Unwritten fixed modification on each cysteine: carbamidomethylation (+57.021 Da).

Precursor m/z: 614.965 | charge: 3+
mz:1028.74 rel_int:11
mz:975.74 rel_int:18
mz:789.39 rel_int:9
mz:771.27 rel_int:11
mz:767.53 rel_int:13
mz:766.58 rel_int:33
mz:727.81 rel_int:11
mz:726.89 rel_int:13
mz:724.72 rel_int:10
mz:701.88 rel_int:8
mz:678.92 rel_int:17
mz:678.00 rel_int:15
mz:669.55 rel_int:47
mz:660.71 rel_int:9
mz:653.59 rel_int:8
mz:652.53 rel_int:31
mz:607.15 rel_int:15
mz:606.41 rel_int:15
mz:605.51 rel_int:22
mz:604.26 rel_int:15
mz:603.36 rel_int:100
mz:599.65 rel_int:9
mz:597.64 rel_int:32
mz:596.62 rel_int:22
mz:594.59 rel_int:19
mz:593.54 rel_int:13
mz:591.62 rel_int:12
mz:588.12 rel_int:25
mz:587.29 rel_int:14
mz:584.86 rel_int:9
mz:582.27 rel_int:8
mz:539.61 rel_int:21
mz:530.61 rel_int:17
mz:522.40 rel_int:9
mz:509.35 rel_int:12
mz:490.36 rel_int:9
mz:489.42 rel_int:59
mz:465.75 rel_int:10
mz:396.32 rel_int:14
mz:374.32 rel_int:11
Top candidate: GPLQLTW[Trp->Kynurenin]NYNYDAAGR
Certainty: 40%
Marked peaks: 374.32 y4, 396.32 b4, 489.42 y5, 490.36 y5 13C, 509.35 b5, 522.40 y9 2+, 530.61 b9-H2O 2+, 539.61 b9 2+, 593.54 b6-NH3, 596.62 b10 2+, 652.53 y6, 653.59 y6 13C, 678.00 b11 2+, 724.72 y12 2+, 766.58 y7, 767.53 y7 13C, 771.27 b13 2+

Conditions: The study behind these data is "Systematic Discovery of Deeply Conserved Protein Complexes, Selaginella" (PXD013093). Biological source: Selaginella moellendorffii. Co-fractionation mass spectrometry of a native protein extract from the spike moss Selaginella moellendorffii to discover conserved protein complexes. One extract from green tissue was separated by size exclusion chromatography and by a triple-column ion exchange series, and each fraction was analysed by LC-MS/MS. Experimental condition: run type: fraction series; material: green tissue; extract: native protein extract, size exclusion chromatography; fraction: SEC fraction 33. Peptides were generated by digestion with trypsin. Which instrument? Orbitrap Fusion Lumos. Low-resolution MS/MS; allow 0.5 m/z on fragment masses.